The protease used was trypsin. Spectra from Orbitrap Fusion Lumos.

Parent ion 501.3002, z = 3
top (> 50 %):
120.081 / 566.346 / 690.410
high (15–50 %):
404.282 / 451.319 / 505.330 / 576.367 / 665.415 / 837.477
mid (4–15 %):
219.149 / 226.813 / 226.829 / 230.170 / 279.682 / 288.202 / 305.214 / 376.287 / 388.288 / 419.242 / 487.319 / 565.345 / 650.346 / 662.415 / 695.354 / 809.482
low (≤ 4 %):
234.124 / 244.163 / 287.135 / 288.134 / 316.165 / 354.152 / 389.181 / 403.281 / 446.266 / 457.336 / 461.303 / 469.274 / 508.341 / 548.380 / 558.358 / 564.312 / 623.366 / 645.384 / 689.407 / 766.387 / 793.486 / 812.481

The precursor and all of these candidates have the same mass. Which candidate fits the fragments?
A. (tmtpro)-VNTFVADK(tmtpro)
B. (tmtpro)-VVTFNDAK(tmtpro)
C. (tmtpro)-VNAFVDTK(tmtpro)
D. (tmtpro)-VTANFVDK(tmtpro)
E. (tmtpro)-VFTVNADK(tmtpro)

(tmtpro)-VTANFVDK(tmtpro), candidate D. Matched b and y ions per candidate: 3 for A, 2 for B, 2 for C, 9 for D and 3 for E.

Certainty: almost certain, 99%
Assigned peaks:
451.319 y1
566.346 y2
665.415 y3
812.481 y4
404.282 b1
505.330 b2
576.367 b3
690.410 b4
837.477 b5
487.319 b2-H2O
558.358 b3-H2O
376.287 a1
662.415 a4
809.482 a5
287.135 int. TAN
120.081 immonium F
305.214 intact tag
Probably co-isolated: (tmtpro)-MAGMAIDGK(tmtpro), 3+, precursor 501.28. Ions: y2 508.341, b3 564.312, y3 623.366, b4 695.354, b5 766.387